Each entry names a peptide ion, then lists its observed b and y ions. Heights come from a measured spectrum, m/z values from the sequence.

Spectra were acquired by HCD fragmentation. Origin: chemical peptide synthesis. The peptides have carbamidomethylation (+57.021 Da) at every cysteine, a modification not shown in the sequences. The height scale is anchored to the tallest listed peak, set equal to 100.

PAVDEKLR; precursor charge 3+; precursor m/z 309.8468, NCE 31
169.097; 47.0 (b2+)
175.119; 69.0 (y1+)
208.653; 4.0 (y3++)
268.166; 10.0 (b3+)
273.174; 5.0 (y4++)
288.203; 100.0 (y2+)
330.687; 10.0 (y5++)
380.222; 7.0 (y6++)
383.193; 23.0 (b4+)
415.740; 5.0 (y7++)
416.298; 27.0 (y3+)
545.341; 21.0 (y4+)
660.367; 61.0 (y5+)
759.436; 4.0 (y6+)

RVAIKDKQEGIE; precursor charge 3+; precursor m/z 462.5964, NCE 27
148.060; 73.6 (y1+)
261.145; 5.7 (y2+)
327.214; 8.0 (b3+)
342.214; 4.6 (b6++)
406.261; 4.6 (b7++)
440.298; 17.2 (b4+)
470.290; 6.9 (b8++)
473.746; 2.3 (y8++)
534.812; 12.6 (b9++)
563.322; 51.7 (b10++)
568.393; 2.3 (b5+)
619.864; 100.0 (b11++)
683.420; 2.3 (b6+)
703.362; 1.1 (y6+)
818.389; 4.6 (y7+)

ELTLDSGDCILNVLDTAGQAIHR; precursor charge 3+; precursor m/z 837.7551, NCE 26
175.119; 5.4 (y1+)
243.134; 17.6 (b2+)
312.178; 6.8 (y2+)
344.182; 20.3 (b3+)
425.262; 4.1 (y3+)
541.291; 4.1 (y10++)
572.293; 5.4 (b5+)
647.847; 4.1 (y12++)
681.379; 9.5 (y6+)
704.389; 9.5 (y13++)
716.346; 5.4 (b7+)
752.416; 5.4 (y7+)
840.946; 10.8 (y15++)
853.464; 8.1 (y8+)
898.460; 6.8 (y16++)
926.970; 37.8 (y17++)
968.491; 6.8 (y9+)
970.486; 55.4 (y18++)
1028.000; 100.0 (y19++)
1081.575; 12.2 (y10+)
1084.542; 33.8 (y20++)
1135.066; 41.9 (y21++)
1180.643; 5.4 (y11+)

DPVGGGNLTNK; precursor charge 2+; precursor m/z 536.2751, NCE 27
147.113; 2.0 (y1+)
213.087; 32.0 (b2+)
261.156; 7.0 (y2+)
312.155; 27.0 (b3+)
362.203; 8.0 (y3+)
369.177; 9.0 (b4+)
426.198; 3.0 (b5+)
430.235; 6.0 (y9++)
475.287; 2.0 (y4+)
478.762; 20.0 (y10++)
483.220; 2.0 (b6+)
589.330; 1.0 (y5+)
597.263; 2.0 (b7+)
646.352; 5.0 (y6+)
703.373; 18.0 (y7+)
710.347; 2.0 (b8+)
760.395; 100.0 (y8+)
811.394; 1.0 (b9+)
859.463; 20.0 (y9+)